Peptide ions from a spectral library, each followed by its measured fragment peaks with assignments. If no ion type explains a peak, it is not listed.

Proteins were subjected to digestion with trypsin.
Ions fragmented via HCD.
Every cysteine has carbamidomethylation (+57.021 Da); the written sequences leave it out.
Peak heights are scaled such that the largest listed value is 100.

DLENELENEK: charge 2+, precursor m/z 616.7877
> 86.10 <42> = Imm-L/I
> 87.06 <5> = Imm-N
> 88.04 <10> = a1
> 102.06 <13> = Imm-E
> 129.10 <10> = y1-H2O
> 130.09 <6> = y1-NH3
> 147.11 <8> = y1
> 201.12 <100> = a2
> 226.08 <8> = int(EN-H2O)
> 229.12 <23> = b2
> 243.13 <4> = int(LE)
> 244.09 <10> = int(EN)
> 258.14 <5> = y2-H2O
> 276.16 <4> = y2
> 357.18 <4> = int(LEN)
> 390.20 <15> = y3
> 501.23 <6> = y4-H2O
> 519.24 <14> = y4
> 632.33 <14> = y5
> 761.36 <7> = y6
> 875.41 <14> = y7
> 986.44 <4> = y8-H2O
> 987.44 <5> = y8-H2O isotope
> 1004.45 <12> = y8
Confidence: 0.99

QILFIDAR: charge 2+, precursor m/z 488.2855
> 84.05 <9> = Imm-Q-NH3
> 86.10 <100> = Imm-L/I
> 101.07 <7> = a1
> 120.08 <27> = Imm-F
> 175.12 <12> = y1
> 214.16 <14> = a2
> 224.14 <7> = b2-H2O
> 242.15 <4> = b2
> 246.16 <35> = y2
> 361.18 <6> = y3
> 474.27 <8> = y4
> 621.34 <15> = y5
> 734.42 <16> = y6
Confidence: 0.99

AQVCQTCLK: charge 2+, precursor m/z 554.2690
> 84.05 <12> = Imm-Q-NH3
> 84.08 <10> = Imm-K-NH3
> 86.10 <36> = Imm-L/I
> 101.07 <10> = Imm-Q
> 129.10 <12> = y1-H2O
> 130.09 <9> = y1-NH3
> 133.04 <11> = Imm-C(cam)
> 147.11 <18> = y1
> 172.11 <8> = a2
> 183.08 <45> = b2-NH3
> 200.10 <100> = b2
> 200.14 <60> = int(QV-CO)
> 228.13 <22> = int(QV)
> 260.11 <7> = int(VC)
> 289.10 <8> = int(CQ)
> 299.17 <9> = b3
> 420.23 <14> = y3
> 521.28 <21> = y4
> 631.32 <9> = y5-H2O
> 632.31 <9> = y5-NH3
> 649.33 <12> = y5
> 791.35 <11> = y6-H2O
> 792.34 <7> = y6-NH3
> 809.36 <43> = y6
> 908.43 <43> = y7
Confidence: 0.99

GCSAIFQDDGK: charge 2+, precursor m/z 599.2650
> 84.05 <35> = Imm-Q-NH3
> 84.08 <42> = Imm-K-NH3
> 86.10 <100> = Imm-L/I
> 101.07 <68> = Imm-Q
> 120.08 <31> = Imm-F
> 129.10 <62> = y1-H2O
> 130.09 <28> = y1-NH3
> 133.04 <24> = Imm-C(cam)
> 147.11 <41> = y1
> 190.06 <21> = a2
> 218.06 <40> = b2
> 287.08 <21> = b3-H2O
> 358.12 <18> = b4-H2O
> 434.19 <21> = y4
> 562.25 <18> = y5
> 709.32 <62> = y6
> 822.40 <32> = y7
> 980.47 <44> = y9
Confidence: 0.99

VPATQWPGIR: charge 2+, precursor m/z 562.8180
> 84.05 <15> = Imm-Q-NH3
> 86.10 <100> = Imm-L/I
> 101.07 <13> = Imm-Q
> 169.13 <7> = a2
> 175.12 <15> = y1
> 197.13 <10> = b2
> 442.28 <11> = y4
> 504.28 <6> = y9-H2O 2+
> 504.78 <6> = y9-H2O 2+ isotope
> 513.28 <12> = y9 2+
> 628.36 <9> = y5
> 857.46 <11> = y7
> 928.50 <12> = y8
Confidence: 0.99

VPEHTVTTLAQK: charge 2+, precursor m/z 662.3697
> 101.07 <40> = Imm-Q
> 102.06 <22> = Imm-E
> 110.07 <59> = Imm-H
> 129.10 <66> = y1-H2O
> 130.09 <38> = y1-NH3
> 147.11 <58> = y1
> 169.13 <27> = a2
> 173.13 <23> = int(TV-CO)
> 183.11 <46> = int(TV-H2O)
> 197.13 <23> = b2
> 201.12 <38> = int(TV)
> 257.16 <21> = y2-H2O
> 258.15 <38> = y2-NH3
> 275.17 <22> = y2
> 326.17 <16> = b3
> 346.21 <35> = y3
> 490.78 <26> = y9-H2O 2+
> 499.78 <53> = y9 2+
> 564.28 <17> = b5
> 603.83 <26> = y11-H2O 2+
> 612.83 <100> = y11 2+
> 653.36 <17> = prec-H2O 2+
> 653.86 <24> = prec-NH3 2+
> 760.46 <15> = y7
> 861.51 <43> = y8
> 865.44 <17> = b8
> 1049.55 <17> = b10
> 1127.59 <16> = y10
Confidence: 0.99